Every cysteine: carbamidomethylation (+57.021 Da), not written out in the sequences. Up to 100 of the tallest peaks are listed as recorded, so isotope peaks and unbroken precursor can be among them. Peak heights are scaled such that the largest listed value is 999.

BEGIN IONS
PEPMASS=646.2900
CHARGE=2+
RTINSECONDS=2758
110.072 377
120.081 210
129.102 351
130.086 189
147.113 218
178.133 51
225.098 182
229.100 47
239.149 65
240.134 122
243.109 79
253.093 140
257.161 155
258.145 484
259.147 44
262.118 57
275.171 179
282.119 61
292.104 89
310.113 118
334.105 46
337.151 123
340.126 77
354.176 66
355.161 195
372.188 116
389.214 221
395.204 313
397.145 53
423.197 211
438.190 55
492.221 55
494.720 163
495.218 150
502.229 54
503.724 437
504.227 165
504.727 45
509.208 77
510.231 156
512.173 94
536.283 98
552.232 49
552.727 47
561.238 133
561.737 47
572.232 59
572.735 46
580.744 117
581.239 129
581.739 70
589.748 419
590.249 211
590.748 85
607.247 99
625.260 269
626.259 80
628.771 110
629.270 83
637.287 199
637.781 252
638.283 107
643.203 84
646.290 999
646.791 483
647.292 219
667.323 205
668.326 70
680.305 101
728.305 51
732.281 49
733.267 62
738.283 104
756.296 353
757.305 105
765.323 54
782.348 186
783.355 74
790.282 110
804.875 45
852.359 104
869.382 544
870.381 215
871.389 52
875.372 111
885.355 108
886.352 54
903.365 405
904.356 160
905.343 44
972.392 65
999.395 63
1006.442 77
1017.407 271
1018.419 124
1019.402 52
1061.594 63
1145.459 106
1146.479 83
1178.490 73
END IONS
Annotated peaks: 147.11 y1 +K; 275.17 y2 +Q; 389.21 y3 +N; 536.28 y4 +F; 667.32 y5 +M; 782.35 y6 +D; 869.38 y7 +S; 1006.44 y8 +H; 503.72 y8²⁺; 561.24 y9²⁺ +D; 1178.49 y10 +G; 589.75 y10²⁺; 423.20 b4; 510.23 b5 +S; 625.26 b6 +D; 756.30 b7 +M; 903.37 b8 +F; 1017.41 b9 +N; 509.21 b9²⁺; 1145.46 b10 +Q; 129.10 y1-H2O; 130.09 y1-NH3; 257.16 y2-H2O; 372.19 y3-NH3; 765.32 y6-NH3; 852.36 y7-NH3; 494.72 y8-H2O²⁺; 552.23 y9-H2O²⁺; 552.73 y9-NH3²⁺; 580.74 y10-H2O²⁺; 581.24 y10-NH3²⁺; 492.22 b5-H2O; 607.25 b6-H2O; 738.28 b7-H2O; 885.36 b8-H2O; 999.40 b9-H2O; 258.15 a3; 395.20 a4; 728.31 a7; 875.37 a8; 637.29 parent-H2O²⁺; 637.78 parent-NH3²⁺; 646.29 parent²⁺; 225.10 HS internal; 243.11 NQ internal; 253.09 DH internal; 262.12 FN internal; 310.11 GDH internal; 334.11 SDM internal; 340.13 DHS internal; 397.15 GDHS internal; 110.07 imm(H); 120.08 imm(F); 259.15 a3 13C; 495.22 y8-H2O²⁺ 13C; 504.23 y8²⁺ 13C; 504.73 y8²⁺ 13C2; 561.74 y9²⁺ 13C; 581.74 y10-NH3²⁺ 13C; 590.25 y10²⁺ 13C; 590.75 y10²⁺ 13C2; 626.26 b6 13C; 638.28 parent-NH3²⁺ 13C; 646.79 parent²⁺ 13C; 647.29 parent²⁺ 13C2; 668.33 y5 13C; 757.31 b7 13C; 783.36 y6 13C; 870.38 y7 13C; 871.39 y7 13C2; 886.35 b8-H2O 13C; 1018.42 b9 13C
Best candidate: IGDHSDMFNQK
How sure: 99%
Runners-up: none
Matched intensity: 85%; Cleavages seen: 10 of 10; From protein: Glucokinase regulatory protein (GCKR, Q14397); Location: 365-375; Species: Homo sapiens; Order not shown by the fragments: none

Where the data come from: Sampled organism(s): Homo sapiens. Fragmentation = HCD.